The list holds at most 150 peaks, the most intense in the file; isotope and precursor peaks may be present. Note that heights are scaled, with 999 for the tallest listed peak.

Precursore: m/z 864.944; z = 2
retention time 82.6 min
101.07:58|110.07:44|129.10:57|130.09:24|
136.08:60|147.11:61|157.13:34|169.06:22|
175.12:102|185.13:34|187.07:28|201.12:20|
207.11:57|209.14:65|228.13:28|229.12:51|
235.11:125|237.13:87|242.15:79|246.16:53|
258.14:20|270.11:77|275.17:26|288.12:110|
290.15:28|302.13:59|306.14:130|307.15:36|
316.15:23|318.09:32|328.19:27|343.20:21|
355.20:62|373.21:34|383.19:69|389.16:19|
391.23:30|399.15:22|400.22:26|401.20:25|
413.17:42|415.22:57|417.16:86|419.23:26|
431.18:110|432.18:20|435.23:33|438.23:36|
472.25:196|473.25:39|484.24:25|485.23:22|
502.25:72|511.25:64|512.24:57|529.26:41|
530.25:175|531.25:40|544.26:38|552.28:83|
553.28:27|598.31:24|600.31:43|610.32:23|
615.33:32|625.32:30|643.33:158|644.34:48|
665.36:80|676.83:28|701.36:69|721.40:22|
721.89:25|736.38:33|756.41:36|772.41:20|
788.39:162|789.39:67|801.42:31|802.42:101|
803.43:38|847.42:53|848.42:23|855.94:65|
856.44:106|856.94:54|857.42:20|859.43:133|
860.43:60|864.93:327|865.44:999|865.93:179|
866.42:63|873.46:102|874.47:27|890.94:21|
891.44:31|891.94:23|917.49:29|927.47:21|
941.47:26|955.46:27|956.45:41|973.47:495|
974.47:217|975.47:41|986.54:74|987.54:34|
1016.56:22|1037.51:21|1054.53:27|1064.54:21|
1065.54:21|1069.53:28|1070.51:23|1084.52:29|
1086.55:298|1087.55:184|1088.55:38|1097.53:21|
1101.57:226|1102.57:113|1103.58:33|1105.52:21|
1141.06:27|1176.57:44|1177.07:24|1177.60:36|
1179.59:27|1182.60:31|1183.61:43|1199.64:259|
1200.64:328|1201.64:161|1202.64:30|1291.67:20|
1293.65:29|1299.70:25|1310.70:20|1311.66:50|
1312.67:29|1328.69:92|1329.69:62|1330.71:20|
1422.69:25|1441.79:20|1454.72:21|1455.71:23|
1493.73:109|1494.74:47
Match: EGTLQVDLAHLNYQK
Conf.: very strong
Formula: C76H121N21O25; Intensity explained: 29%; Cleavages seen: 13 of 14; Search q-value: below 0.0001; Observed mass: 1727.873 Da; Order not fixed by the main ion series: E1-G2
Peak assignments:
* 1200.64 = y10
* 1101.57 = y9
* 1201.64 = y10 iso1
* 1102.57 = y9 iso1
* 288.12 = b3
* 856.44 = b8
* 873.46 = y7
* 802.42 = y6
* 1328.69 = y11
* 552.28 = y4
* 665.36 = y5
* 270.11 = b3-H2O
* 986.54 = y8
* 383.19 = b4-H2O
* 855.94 = p-H2O^2
* 511.25 = b5-H2O
* 1329.69 = y11 iso1
* 147.11 = y1
* 136.08 = Imm-Y
* 101.07 = Imm-Q
* 129.10 = y1-H2O
* 512.24 = b5-NH3
* 1311.66 = y11-NH3
* 110.07 = Imm-H
* 1183.61 = y10-NH3
* 529.26 = b5
* 803.43 = y6 iso1
* 438.23 = y3
* 373.21 = a4
* 1103.58 = y9 iso2
* 1202.64 = y10 iso2
* 1312.67 = y11-NH3 iso1
* 187.07 = b2
* 553.28 = y4 iso1
* 328.19 = internal VDL
* 874.47 = y7 iso1
* 400.22 = internal GTLQ
* 275.17 = y2
* 401.20 = b4
* 130.09 = y1-NH3
* 610.32 = b6-H2O
* 1455.71 = b13 iso1
* 169.06 = b2-H2O
* 721.40 = y12^2
* 1064.54 = b10
* 1454.72 = b13
* 927.47 = b9
* 1065.54 = b10 iso1
* 258.14 = y2-NH3
* 1441.79 = y12
* 1291.67 = b12
* 1310.70 = y11-H2O

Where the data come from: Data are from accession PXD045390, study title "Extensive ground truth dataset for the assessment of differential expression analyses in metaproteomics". The protease used was trypsin. The spectra come from Orbitrap Exploris 480, and fragmentation was by HCD.